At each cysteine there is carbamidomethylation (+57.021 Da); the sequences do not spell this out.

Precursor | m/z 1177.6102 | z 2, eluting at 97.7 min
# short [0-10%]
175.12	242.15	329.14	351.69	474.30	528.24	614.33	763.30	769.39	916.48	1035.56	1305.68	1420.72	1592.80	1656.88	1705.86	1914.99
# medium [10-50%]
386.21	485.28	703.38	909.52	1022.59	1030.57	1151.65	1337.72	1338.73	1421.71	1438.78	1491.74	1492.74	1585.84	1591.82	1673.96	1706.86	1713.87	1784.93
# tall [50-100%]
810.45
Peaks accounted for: [(175.12, "y1"), (386.21, "y4"), (485.28, "y5"), (614.33, "y6"), (810.45, "y8"), (909.52, "y9"), (1022.59, "y10"), (1151.65, "y11"), (1337.72, "y12"), (1438.78, "y13"), (1585.84, "y14"), (1656.88, "y15"), (1784.93, "y17"), (242.15, "b3"), (329.14, "AQE internal"), (1338.73, "y12 13C")]
Proposed peptides:
1. GIAAQEAGAFTWEIVPVEVPGGR (confidence 0.99)
Modified residues: none | Formula: C107H164N28O32 | Matched intensity: 60% | Cleavages seen: 14 of 22 | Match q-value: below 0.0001 | Protein match: Acetyl-CoA C-acetyltranferase 1 (ACAT1, A0A3Q7GJA8) | Residues: 196-218 | Taxon: Solanum lycopersicum
Likely co-fragmented peptide: TGSCELDVADEFLNVGGDVISR, charge 2, m/z 1177.05; its peaks: y4 474.30, y7 703.38, b7 763.30, y9 916.48, y12 1305.68, y14 1491.74

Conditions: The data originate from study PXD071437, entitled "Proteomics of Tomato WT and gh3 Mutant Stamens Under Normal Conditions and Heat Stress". The material is from Solanum lycopersicum. Sample details: strain: Micro-Tom; material: stamens from 10 mm floral buds. Proteins were digested with trypsin. Mass spectrometer: Q Exactive.